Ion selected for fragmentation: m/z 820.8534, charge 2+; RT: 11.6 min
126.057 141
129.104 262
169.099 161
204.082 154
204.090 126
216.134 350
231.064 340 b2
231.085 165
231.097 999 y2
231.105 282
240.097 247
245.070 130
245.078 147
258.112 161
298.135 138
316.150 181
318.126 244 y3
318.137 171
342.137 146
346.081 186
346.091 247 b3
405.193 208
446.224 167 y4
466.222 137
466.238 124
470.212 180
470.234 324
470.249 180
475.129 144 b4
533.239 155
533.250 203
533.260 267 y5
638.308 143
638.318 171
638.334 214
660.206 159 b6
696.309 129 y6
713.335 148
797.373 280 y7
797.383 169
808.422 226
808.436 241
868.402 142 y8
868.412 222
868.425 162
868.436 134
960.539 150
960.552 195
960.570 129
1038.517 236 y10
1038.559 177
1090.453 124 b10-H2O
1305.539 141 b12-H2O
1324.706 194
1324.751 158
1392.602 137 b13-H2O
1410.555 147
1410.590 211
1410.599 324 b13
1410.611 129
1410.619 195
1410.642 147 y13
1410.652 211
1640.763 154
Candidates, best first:
1) DDDEQGLATYSKSPD, very strong, 99%
Mods: none
Precursor error: +4.5 ppm
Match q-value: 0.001
Species: Homo sapiens

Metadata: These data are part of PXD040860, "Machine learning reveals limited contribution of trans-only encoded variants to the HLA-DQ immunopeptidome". The sample is from Homo sapiens. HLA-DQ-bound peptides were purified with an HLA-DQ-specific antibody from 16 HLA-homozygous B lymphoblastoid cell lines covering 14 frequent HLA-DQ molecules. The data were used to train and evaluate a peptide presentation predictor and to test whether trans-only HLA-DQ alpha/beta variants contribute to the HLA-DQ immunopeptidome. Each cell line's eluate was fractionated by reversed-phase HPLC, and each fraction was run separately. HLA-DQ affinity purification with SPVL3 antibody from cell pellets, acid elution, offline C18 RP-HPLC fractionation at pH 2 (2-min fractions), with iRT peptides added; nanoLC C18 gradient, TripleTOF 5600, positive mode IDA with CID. Experimental condition: run type: fraction series; strain: IHW09090; material: HLA-homozygous B lymphoblastoid cells; medium: RPMI with 15% fetal bovine serum and sodium pyruvate; extract: HLA-DQ-bound peptides (SPVL3 antibody affinity eluate); fraction: RP-HPLC fraction 17. These peptides were analyzed without prior protease digestion. Spectra were acquired on TripleTOF 5600.